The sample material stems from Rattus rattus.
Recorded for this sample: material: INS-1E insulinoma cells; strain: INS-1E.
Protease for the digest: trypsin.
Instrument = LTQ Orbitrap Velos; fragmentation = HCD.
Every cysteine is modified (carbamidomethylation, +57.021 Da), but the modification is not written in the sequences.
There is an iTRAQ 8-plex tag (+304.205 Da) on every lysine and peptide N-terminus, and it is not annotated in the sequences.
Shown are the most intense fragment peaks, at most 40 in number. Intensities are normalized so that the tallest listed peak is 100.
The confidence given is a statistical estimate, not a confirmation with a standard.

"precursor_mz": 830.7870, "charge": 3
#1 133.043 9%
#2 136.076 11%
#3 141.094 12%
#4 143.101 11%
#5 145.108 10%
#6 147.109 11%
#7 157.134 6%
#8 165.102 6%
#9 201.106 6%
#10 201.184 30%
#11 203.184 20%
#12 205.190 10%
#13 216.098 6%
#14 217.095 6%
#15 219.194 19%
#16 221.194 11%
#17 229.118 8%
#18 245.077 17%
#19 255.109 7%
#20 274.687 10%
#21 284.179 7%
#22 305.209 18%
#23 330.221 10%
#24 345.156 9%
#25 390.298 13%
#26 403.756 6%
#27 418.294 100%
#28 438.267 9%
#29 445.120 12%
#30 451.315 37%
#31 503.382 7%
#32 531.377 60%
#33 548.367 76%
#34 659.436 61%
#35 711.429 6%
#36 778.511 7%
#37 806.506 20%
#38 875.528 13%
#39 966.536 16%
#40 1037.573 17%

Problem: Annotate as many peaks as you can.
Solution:
mz,ion
451.315,y1 +K
548.367,y2 +P
274.687,y2^2+
711.429,y3 +Y
418.294,b1 +L
531.377,b2 +I
659.436,b3 +Q
806.506,b4 +F
966.536,b5 +C
1037.573,b6 +A
390.298,a1
503.382,a2
778.511,a4
216.098,int(TN)
229.118,int(ID)
245.077,int(DE)
345.156,int(CAI)
133.043,immonium C(cam)
136.076,immonium Y
305.209,whole tag

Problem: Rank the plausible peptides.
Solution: LIQFCAIDELGTNYPK, almost certain

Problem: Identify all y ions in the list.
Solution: y1, y2 and y3.

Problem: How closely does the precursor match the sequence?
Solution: The deviation from the calculated m/z of 830.7889 is -2.3 ppm.

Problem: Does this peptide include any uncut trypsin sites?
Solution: The peptide contains none.